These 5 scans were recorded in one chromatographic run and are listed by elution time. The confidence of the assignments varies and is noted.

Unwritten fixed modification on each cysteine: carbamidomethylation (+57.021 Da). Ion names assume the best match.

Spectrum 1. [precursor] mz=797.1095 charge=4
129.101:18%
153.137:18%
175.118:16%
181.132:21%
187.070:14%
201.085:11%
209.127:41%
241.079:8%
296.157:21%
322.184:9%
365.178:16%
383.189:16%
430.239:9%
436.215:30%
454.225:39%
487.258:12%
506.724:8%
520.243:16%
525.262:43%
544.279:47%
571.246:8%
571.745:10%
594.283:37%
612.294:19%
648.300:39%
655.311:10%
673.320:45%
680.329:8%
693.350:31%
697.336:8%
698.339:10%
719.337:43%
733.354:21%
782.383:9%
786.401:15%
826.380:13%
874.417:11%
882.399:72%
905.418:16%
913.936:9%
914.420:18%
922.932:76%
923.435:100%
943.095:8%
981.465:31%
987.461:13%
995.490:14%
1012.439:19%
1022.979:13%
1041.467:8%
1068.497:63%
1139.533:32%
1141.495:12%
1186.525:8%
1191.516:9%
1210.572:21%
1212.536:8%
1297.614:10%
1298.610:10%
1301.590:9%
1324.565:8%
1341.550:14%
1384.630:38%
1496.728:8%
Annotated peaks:
- 175.118: y1
- 430.239: y4
- 487.258: y5
- 506.724: b9++
- 544.279: y6
- 571.246: b10++
- 571.745: b10++ iso1
- 655.311: y7-H2O
- 673.320: y7
- 697.336: b6
- 786.401: y8
- 826.380: b7
- 874.417: y17++
- 913.936: y18-H2O++
- 914.420: y18-NH3++
- 922.932: y18++
- 923.435: y18++ iso1
- 987.461: y19++
- 1012.439: b9
- 1022.979: y20++
- 1141.495: b10
- 1191.516: b22-H2O++
- 1212.536: b11
- 1301.590: y13-NH3
- 1341.550: b12
Candidate: EWRGPAEGEEAEPADRSQESSTLEGGPSAR 90%
Modified residues: none; Observed mass: 3184.409 Da

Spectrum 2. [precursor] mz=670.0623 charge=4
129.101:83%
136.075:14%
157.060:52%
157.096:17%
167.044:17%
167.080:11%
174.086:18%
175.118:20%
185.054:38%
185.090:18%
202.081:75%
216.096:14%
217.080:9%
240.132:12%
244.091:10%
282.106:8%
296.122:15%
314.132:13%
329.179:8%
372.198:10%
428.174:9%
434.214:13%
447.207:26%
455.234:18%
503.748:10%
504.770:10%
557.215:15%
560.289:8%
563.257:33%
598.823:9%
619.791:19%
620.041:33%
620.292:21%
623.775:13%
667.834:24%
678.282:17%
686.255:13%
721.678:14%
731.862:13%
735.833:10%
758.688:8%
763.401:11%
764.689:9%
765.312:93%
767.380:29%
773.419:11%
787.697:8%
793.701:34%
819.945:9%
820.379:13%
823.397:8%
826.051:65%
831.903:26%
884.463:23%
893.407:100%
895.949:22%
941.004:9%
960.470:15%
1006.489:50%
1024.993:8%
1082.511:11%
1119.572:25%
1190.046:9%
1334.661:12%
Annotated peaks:
- 157.096: int PS-CO
- 167.080: int PS-H2O
- 174.086: a2
- 175.118: y1
- 185.054: b2-NH3
- 185.090: int PS
- 202.081: b2
- 216.096: int QS
- 217.080: int SE
- 244.091: int EN
- 282.106: b3-NH3
- 296.122: int PSE-H2O
- 314.132: int PSE
- 329.179: int KEA
- 428.174: int NPSE
- 434.214: y3
- 447.207: y7++
- 503.748: y8++
- 557.215: int PSENE
- 560.289: y9++
- 563.257: y4
- 619.791: y21++++
- 620.041: y21++++ iso1
- 620.292: y21++++ iso2
- 667.834: y11++
- 678.282: y5
- 686.255: int PSENEE
- 721.678: y18+++
- 731.862: y12++
- 764.689: y19+++
- 765.312: y6
- 767.380: y13++
- 793.701: y20+++
- 823.397: y14-NH3++
- 826.051: y21+++
- 831.903: y14++
- 893.407: y7
- 895.949: y15++
- 960.470: y16++
- 1006.489: y8
- 1024.993: y17++
- 1119.572: y9
- 1190.046: y20++
- 1334.661: y11
Candidate: SNPSENEEKEAQSQLIKSDEMQR 99%
Modified residues: none; Observed mass: 2676.220 Da

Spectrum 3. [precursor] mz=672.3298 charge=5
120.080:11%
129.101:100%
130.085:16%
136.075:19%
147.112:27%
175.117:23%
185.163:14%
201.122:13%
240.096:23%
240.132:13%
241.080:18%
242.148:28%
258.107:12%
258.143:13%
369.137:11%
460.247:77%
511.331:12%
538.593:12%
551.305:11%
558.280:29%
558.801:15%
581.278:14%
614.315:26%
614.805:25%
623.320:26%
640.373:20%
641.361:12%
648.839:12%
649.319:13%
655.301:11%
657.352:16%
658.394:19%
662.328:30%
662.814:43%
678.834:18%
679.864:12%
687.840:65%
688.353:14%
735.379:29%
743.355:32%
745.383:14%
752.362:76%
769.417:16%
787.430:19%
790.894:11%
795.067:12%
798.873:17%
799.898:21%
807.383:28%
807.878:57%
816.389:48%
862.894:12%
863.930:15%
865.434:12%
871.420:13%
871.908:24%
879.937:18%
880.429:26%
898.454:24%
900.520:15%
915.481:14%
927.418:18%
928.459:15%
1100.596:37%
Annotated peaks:
- 129.101: y1-H2O
- 130.085: y1-NH3
- 147.112: y1
- 201.122: int SL
- 240.096: int QE-H2O
- 242.148: int QL
- 258.107: int QE
- 258.143: y2-H2O
- 511.331: b4
- 558.801: y9++
- 614.315: y10-H2O++
- 614.805: b10++
- 623.320: y10++
- 640.373: b5
- 678.834: y11-H2O++
- 687.840: y11++
- 735.379: b12++
- 743.355: y12-H2O++
- 752.362: y12++
- 769.417: b6
- 790.894: b13-H2O++
- 799.898: b13++
- 807.383: y13-H2O++
- 807.878: y13-NH3++
- 816.389: y13++
- 863.930: b14++
- 871.420: y14-H2O++
- 871.908: y14-NH3++
- 880.429: y14++
- 898.454: b7
Candidate: IRQLEEEKN[Deamidated]SLQEQQEEEEEARKNLEK 55% or IRQLEEEKNSLQ[Deamidated]EQQEEEEEARKNLEK 40%
Observed mass: 3356.613 Da

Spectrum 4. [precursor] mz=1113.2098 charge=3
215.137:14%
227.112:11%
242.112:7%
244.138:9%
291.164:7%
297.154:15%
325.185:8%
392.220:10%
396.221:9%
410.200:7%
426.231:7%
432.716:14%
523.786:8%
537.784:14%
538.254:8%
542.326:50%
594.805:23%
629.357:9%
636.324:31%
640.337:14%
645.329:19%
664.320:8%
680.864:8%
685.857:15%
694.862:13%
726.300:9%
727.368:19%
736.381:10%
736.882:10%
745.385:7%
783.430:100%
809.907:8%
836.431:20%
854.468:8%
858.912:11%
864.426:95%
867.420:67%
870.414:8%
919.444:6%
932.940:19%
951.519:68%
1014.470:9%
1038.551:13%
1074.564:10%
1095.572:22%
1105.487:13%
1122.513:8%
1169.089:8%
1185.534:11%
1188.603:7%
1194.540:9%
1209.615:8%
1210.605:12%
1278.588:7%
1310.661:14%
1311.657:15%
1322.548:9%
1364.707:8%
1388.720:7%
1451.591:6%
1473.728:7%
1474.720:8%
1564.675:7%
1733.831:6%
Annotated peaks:
- 227.112: b2-NH3
- 242.112: int GSP
- 244.138: b2
- 297.154: int PAQ
- 325.185: int PLN
- 392.220: y8++
- 396.221: int PAQV
- 410.200: int PAPGS
- 426.231: int PLNT
- 432.716: b8++
- 537.784: b10++
- 538.254: int PGSPAQ
- 542.326: y5
- 594.805: b11++
- 629.357: y6
- 636.324: b12-H2O++
- 640.337: b6
- 645.329: b12++
- 685.857: b13-H2O++
- 694.862: b13++
- 727.368: b7
- 736.381: b14-H2O++
- 736.882: b14-H2O++ iso1
- 745.385: b14++
- 783.430: y8
- 809.907: b15++
- 836.431: a8
- 854.468: y9
- 858.912: b16-NH3++
- 864.426: b8
- 867.420: b16++
- 932.940: b17++
- 951.519: y10
- 1014.470: b18++
- 1038.551: y11
- 1074.564: b10
- 1095.572: y12
- 1185.534: b22-NH3++
- 1188.603: b11
- 1209.615: y13
- 1310.661: y14
- 1311.657: y14 iso1
- 1388.720: b13
- 1473.728: y15
- 1474.720: y15 iso1
- 1733.831: b16
Candidate: SRPEAVSHPLNTVTEDMYTNGSPAPGSPAQVK 99%
Modified residues: none; Observed mass: 3336.608 Da

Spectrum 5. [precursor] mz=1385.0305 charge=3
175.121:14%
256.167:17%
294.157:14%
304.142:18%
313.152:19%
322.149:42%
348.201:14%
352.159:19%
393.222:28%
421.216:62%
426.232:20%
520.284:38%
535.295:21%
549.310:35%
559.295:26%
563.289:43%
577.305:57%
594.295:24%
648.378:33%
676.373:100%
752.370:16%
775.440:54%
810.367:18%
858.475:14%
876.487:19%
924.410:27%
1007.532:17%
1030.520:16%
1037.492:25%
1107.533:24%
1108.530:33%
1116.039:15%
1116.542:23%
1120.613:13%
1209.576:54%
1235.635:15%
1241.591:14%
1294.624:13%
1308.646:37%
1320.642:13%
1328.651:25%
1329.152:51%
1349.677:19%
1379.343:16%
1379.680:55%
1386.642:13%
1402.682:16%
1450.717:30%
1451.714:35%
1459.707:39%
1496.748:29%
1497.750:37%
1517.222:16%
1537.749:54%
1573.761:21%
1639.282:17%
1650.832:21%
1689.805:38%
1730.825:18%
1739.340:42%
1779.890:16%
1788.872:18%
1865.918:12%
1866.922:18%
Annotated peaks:
- 256.167: b3
- 322.149: int PSH
- 348.201: int LHP
- 393.222: y3
- 421.216: int PSHV
- 520.284: int PSHVV
- 549.310: a6
- 559.295: b6-H2O
- 577.305: b6
- 594.295: y5
- 648.378: a7
- 676.373: b7
- 775.440: b8
- 810.367: y7
- 858.475: b9-H2O
- 876.487: b9
- 924.410: y8
- 1007.532: b10
- 1030.520: b19++
- 1037.492: y9
- 1107.533: y21-NH3++
- 1108.530: y10
- 1116.039: y21++
- 1116.542: y21++ iso1
- 1120.613: b11
- 1209.576: y11
- 1235.635: b12
- 1308.646: y12
- 1320.642: y25-NH3++
- 1329.152: y25++
- 1349.677: b13
- 1379.343: precursor-NH3+++
- 1379.680: y13
- 1402.682: y26++
- 1450.717: y14
- 1451.714: y14 iso1
- 1459.707: y27++
- 1496.748: b14
- 1497.750: b14 iso1
- 1517.222: y28++
- 1537.749: y15
- 1573.761: y29++
- 1639.282: y30++
- 1650.832: y16
- 1689.805: y31++
- 1730.825: y32-NH3++
- 1739.340: y32++
- 1788.872: y33++
- 1865.918: y18
- 1866.922: y18 iso1
Candidate: AALPSHVVTMLDNFPTN[Deamidated]LHPMSQLSAAVTALNSESNFAR 98%
Modified residues: deamidation on N17; Observed mass: 4152.070 Da

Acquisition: Origin (species): Homo sapiens. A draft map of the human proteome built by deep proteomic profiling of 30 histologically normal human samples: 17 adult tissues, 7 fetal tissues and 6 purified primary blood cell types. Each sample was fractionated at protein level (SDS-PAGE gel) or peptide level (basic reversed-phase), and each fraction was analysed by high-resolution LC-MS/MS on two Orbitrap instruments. Conditions of this sample: clinical group: histologically normal; time: fetal; material: liver; extract: basic reversed-phase peptide fractionation; method: basic reversed-phase fractionation, LTQ Orbitrap Elite; fraction: 03. The protease here was trypsin. Peptide fragmentation: HCD.